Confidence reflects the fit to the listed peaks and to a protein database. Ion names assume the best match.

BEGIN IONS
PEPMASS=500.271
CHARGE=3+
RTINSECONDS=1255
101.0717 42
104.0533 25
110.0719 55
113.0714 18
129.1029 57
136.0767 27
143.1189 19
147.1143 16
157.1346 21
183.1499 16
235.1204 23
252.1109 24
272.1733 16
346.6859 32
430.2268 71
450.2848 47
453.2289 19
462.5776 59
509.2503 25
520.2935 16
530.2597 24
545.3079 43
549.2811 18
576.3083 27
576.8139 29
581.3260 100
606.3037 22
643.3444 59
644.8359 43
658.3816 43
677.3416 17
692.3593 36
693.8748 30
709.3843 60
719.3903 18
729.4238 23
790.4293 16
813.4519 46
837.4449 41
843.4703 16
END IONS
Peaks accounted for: imm. Q = 101.0717, imm. M = 104.0533, imm. H = 110.0719, y(1)-H2O = 129.1029, y(1) = 147.1143, a(2) = 183.1499, internal-PH = 235.1204, internal-HN = 252.1109, y(5)-NH3++ = 346.6859, y(11)+++ = 430.2268, y(3) = 450.2848, y(12)+++ = 462.5776, b(5) = 549.2811, y(10)++ = 576.3083, y(10)++ M+1 = 576.8139, y(4) = 581.3260, internal-PHNSLG = 606.3037, y(11)++ = 644.8359, y(5)-NH3 = 692.3593, y(5) = 709.3843, b(7) = 719.3903, b(8) = 790.4293, y(7) = 837.4449
Candidate peptides:
1) LPHNSLGAQMFRK [99%]
Mods: none; Molecular formula: C66H107N21O17S; Monoisotopic mass: 1497.7875 Da; Bond coverage: 10 of 12; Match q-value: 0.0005; Measured neutral mass: 1497.791 Da; Order not shown by the fragments: N4-S5, F11-R12

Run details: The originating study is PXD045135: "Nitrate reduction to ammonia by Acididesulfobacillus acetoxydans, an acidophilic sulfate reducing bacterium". In terms of species, the sample is from Acididesulfobacillus acetoxydans. Sample details: strain: DSM 29876; material: cells; medium: anoxic basal medium with glycerol and yeast extract; time: mid-exponential phase; treatment: sulfate as electron acceptor (20 mM sulfate). Proteins were proteolysed with trypsin. Setup: Orbitrap Exploris 480, HCD.